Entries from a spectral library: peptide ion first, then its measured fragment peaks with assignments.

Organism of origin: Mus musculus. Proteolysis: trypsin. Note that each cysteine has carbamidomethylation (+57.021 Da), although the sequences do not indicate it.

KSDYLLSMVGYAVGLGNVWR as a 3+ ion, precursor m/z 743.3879
mz = 102.055, y = 36
mz = 104.053, y = 90, assignment = Imm-M
mz = 110.072, y = 397
mz = 120.081, y = 101
mz = 129.102, y = 91
mz = 136.076, y = 675, assignment = Imm-Y
mz = 143.118, y = 332, assignment = internal AV-CO
mz = 147.112, y = 49
mz = 159.091, y = 52, assignment = Imm-W
mz = 171.113, y = 50, assignment = internal AV
mz = 175.119, y = 122, assignment = y1
mz = 193.097, y = 58, assignment = internal GY-CO
mz = 213.123, y = 33
mz = 221.092, y = 61, assignment = internal GY
mz = 228.135, y = 37, assignment = internal AVG
mz = 230.150, y = 39
mz = 235.107, y = 39, assignment = internal YA
mz = 240.134, y = 114
mz = 242.150, y = 35
mz = 258.144, y = 67
mz = 260.198, y = 32
mz = 292.129, y = 51, assignment = internal GYA
mz = 339.203, y = 57
mz = 344.172, y = 55, assignment = y2-NH3
mz = 361.198, y = 120, assignment = y2
mz = 418.266, y = 36
mz = 460.267, y = 40, assignment = y3
mz = 502.230, y = 34
mz = 547.782, y = 31, assignment = b10^2+
mz = 559.270, y = 39
mz = 574.308, y = 104, assignment = y4
mz = 607.307, y = 59, assignment = b5
mz = 629.309, y = 31, assignment = b11^2+
mz = 631.330, y = 568, assignment = y5
mz = 665.279, y = 46
mz = 702.413, y = 60
mz = 720.391, y = 95, assignment = b6
mz = 745.416, y = 67
mz = 784.411, y = 56, assignment = y7-NH3
mz = 789.413, y = 55, assignment = b7-H2O
mz = 801.435, y = 1000, assignment = y7
mz = 807.424, y = 90, assignment = b7
mz = 815.497, y = 50
mz = 837.476, y = 38
mz = 900.504, y = 365, assignment = y8
mz = 920.456, y = 34, assignment = b8-H2O
mz = 928.584, y = 36
mz = 938.464, y = 143, assignment = b8
mz = 971.542, y = 182, assignment = y9
mz = 1037.532, y = 80, assignment = b9
mz = 1043.604, y = 52
mz = 1094.553, y = 253, assignment = b10
mz = 1104.498, y = 36
mz = 1122.516, y = 40
mz = 1130.642, y = 120
mz = 1134.596, y = 38, assignment = y10
mz = 1191.620, y = 112, assignment = y11
mz = 1229.704, y = 96
mz = 1235.600, y = 96
mz = 1257.623, y = 69, assignment = b11
mz = 1316.749, y = 73
mz = 1320.687, y = 70
mz = 1328.656, y = 120, assignment = b12
mz = 1348.681, y = 147
Match probability: 99%

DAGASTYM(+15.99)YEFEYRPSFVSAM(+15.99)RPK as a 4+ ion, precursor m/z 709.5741
mz = 101.071, y = 193, assignment = internal AG-CO
mz = 102.055, y = 99, assignment = Imm-E
mz = 110.072, y = 564
mz = 120.081, y = 309, assignment = Imm-F
mz = 129.066, y = 153, assignment = internal AG
mz = 129.102, y = 288, assignment = y1-H2O
mz = 136.076, y = 718, assignment = Imm-Y
mz = 141.066, y = 126
mz = 147.113, y = 162, assignment = y1
mz = 159.077, y = 890, assignment = a2
mz = 171.076, y = 100
mz = 175.119, y = 148
mz = 187.071, y = 682, assignment = b2
mz = 216.098, y = 118, assignment = a3
mz = 230.081, y = 238
mz = 237.122, y = 170
mz = 244.093, y = 1000, assignment = b3
mz = 244.165, y = 214, assignment = y2
mz = 311.105, y = 261, assignment = internal YM(+15.99)
mz = 315.130, y = 226, assignment = b4
mz = 334.140, y = 123
mz = 496.269, y = 111
mz = 538.723, y = 211
mz = 551.290, y = 139
mz = 582.793, y = 269
mz = 618.337, y = 100, assignment = y5
mz = 632.328, y = 160
mz = 643.281, y = 101
mz = 645.338, y = 141
mz = 646.351, y = 126, assignment = y11^2+
mz = 682.848, y = 98
mz = 695.883, y = 110, assignment = y12-CH4SO^2+
mz = 700.863, y = 108
mz = 705.374, y = 195, assignment = y6
mz = 724.007, y = 99, assignment = y17^3+
mz = 727.881, y = 279, assignment = y12^2+
mz = 778.365, y = 114, assignment = y18^3+
mz = 792.401, y = 180, assignment = y13^2+
mz = 804.915, y = 104
mz = 833.937, y = 287, assignment = y14-CH4SO^2+
mz = 845.491, y = 174
mz = 857.414, y = 249
mz = 865.443, y = 319
mz = 865.937, y = 595, assignment = y14^2+
mz = 898.447, y = 243
mz = 916.527, y = 160
mz = 929.523, y = 154
mz = 930.460, y = 440, assignment = y15^2+
mz = 939.375, y = 178
mz = 964.523, y = 167
mz = 979.995, y = 437, assignment = y16-CH4SO^2+
mz = 987.560, y = 99
mz = 1011.990, y = 814, assignment = y16^2+
mz = 1021.505, y = 129, assignment = y9-NH3
mz = 1027.520, y = 350
mz = 1053.513, y = 360, assignment = y17-CH4SO^2+
mz = 1076.434, y = 134
mz = 1085.509, y = 305, assignment = y17^2+
mz = 1102.586, y = 139
mz = 1103.032, y = 103
mz = 1103.560, y = 123
mz = 1135.042, y = 150, assignment = y18-CH4SO^2+
mz = 1167.050, y = 128, assignment = y18^2+
mz = 1167.537, y = 106
Match probability: 99%

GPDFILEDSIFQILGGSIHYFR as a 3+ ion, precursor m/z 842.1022
mz = 101.072, y = 128, assignment = Imm-Q
mz = 102.055, y = 115, assignment = Imm-E
mz = 110.072, y = 146, assignment = Imm-H
mz = 120.081, y = 1000, assignment = Imm-F
mz = 120.090, y = 97
mz = 127.086, y = 148, assignment = a2
mz = 129.103, y = 264
mz = 130.065, y = 89
mz = 130.087, y = 89
mz = 136.075, y = 331, assignment = Imm-Y
mz = 143.117, y = 121
mz = 147.112, y = 75
mz = 155.081, y = 117, assignment = b2
mz = 157.133, y = 83
mz = 159.091, y = 434
mz = 169.097, y = 74
mz = 175.119, y = 244, assignment = y1
mz = 185.128, y = 100
mz = 199.180, y = 134, assignment = internal IL-CO
mz = 201.123, y = 115, assignment = internal SI
mz = 211.143, y = 73
mz = 213.087, y = 79, assignment = internal PD
mz = 213.203, y = 71
mz = 215.139, y = 159, assignment = internal LE-CO
mz = 227.175, y = 97, assignment = internal IL
mz = 233.165, y = 95, assignment = internal FI-CO
mz = 242.150, y = 106, assignment = internal QI
mz = 243.134, y = 127, assignment = internal LE
mz = 261.159, y = 86, assignment = internal FI
mz = 268.164, y = 77
mz = 270.108, y = 332, assignment = b3
mz = 276.134, y = 162, assignment = internal FQ
mz = 289.159, y = 78
mz = 307.667, y = 73
mz = 389.182, y = 211, assignment = a4
mz = 417.177, y = 167, assignment = b4
mz = 427.182, y = 105
mz = 445.196, y = 72
mz = 485.247, y = 172, assignment = y3
mz = 502.267, y = 206, assignment = a5
mz = 525.276, y = 84, assignment = y9^2+
mz = 530.262, y = 115, assignment = b5
mz = 614.326, y = 583
mz = 622.310, y = 160, assignment = y4
mz = 657.370, y = 338
mz = 705.335, y = 93
mz = 770.449, y = 131
mz = 800.407, y = 291
mz = 833.427, y = 98
mz = 869.522, y = 82
mz = 879.446, y = 158, assignment = y7
mz = 929.452, y = 239
mz = 936.469, y = 734, assignment = y8
mz = 938.496, y = 89
mz = 939.516, y = 80
mz = 1042.535, y = 211
mz = 1049.556, y = 530, assignment = y9
mz = 1051.541, y = 71
mz = 1055.575, y = 189
mz = 1056.580, y = 229
mz = 1087.542, y = 95
mz = 1162.635, y = 220, assignment = y10
mz = 1290.685, y = 180, assignment = y11
mz = 1437.762, y = 196, assignment = y12
Match probability: 99%

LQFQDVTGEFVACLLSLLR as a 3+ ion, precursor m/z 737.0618
mz = 102.055, y = 77, assignment = Imm-E
mz = 103.055, y = 41
mz = 110.071, y = 41
mz = 120.081, y = 1000, assignment = Imm-F
mz = 129.102, y = 58
mz = 131.118, y = 90
mz = 133.043, y = 144, assignment = Imm-C(cam)
mz = 136.076, y = 67
mz = 159.076, y = 48, assignment = internal TG
mz = 175.119, y = 292, assignment = y1
mz = 184.072, y = 34
mz = 187.072, y = 91, assignment = internal GE
mz = 201.123, y = 53, assignment = internal VT
mz = 219.149, y = 71, assignment = internal FV-CO
mz = 225.123, y = 43, assignment = b2-NH3
mz = 232.075, y = 100, assignment = internal AC
mz = 240.134, y = 39
mz = 242.149, y = 238, assignment = b2
mz = 246.126, y = 81, assignment = internal CL-CO
mz = 247.143, y = 50, assignment = internal FV
mz = 254.149, y = 38
mz = 271.177, y = 56, assignment = y2-NH3
mz = 274.123, y = 58, assignment = internal CL
mz = 276.134, y = 68, assignment = internal QF
mz = 288.118, y = 103, assignment = internal TGE
mz = 288.203, y = 155, assignment = y2
mz = 314.207, y = 39, assignment = internal LLS
mz = 334.140, y = 35, assignment = internal GEF
mz = 345.161, y = 52, assignment = internal ACL
mz = 387.203, y = 43, assignment = internal CLL
mz = 389.219, y = 41, assignment = b3
mz = 391.160, y = 102, assignment = internal FQD
mz = 401.286, y = 156, assignment = y3
mz = 437.761, y = 42, assignment = y7^2+
mz = 488.319, y = 606, assignment = y4
mz = 490.231, y = 35, assignment = internal FQDV
mz = 502.201, y = 33
mz = 509.743, y = 38
mz = 517.276, y = 48, assignment = b4
mz = 519.221, y = 32, assignment = internal QFQD
mz = 573.262, y = 31
mz = 601.272, y = 31
mz = 601.402, y = 631, assignment = y5
mz = 618.287, y = 33
mz = 632.305, y = 85, assignment = b5
mz = 714.352, y = 32, assignment = b6-NH3
mz = 714.485, y = 352, assignment = y6
mz = 731.367, y = 129, assignment = b6
mz = 777.343, y = 34
mz = 815.406, y = 31
mz = 832.429, y = 64
mz = 874.517, y = 655, assignment = y7
mz = 889.439, y = 56, assignment = b8
mz = 890.430, y = 39
mz = 945.554, y = 988, assignment = y8
mz = 1000.478, y = 52, assignment = b9-H2O
mz = 1001.464, y = 49, assignment = b9-NH3
mz = 1018.482, y = 284, assignment = b9
mz = 1044.624, y = 242, assignment = y9
mz = 1147.539, y = 40, assignment = b10-H2O
mz = 1148.530, y = 41, assignment = b10-NH3
mz = 1165.551, y = 167, assignment = b10
mz = 1191.689, y = 76, assignment = y10
mz = 1377.748, y = 35, assignment = y12
Match probability: 99%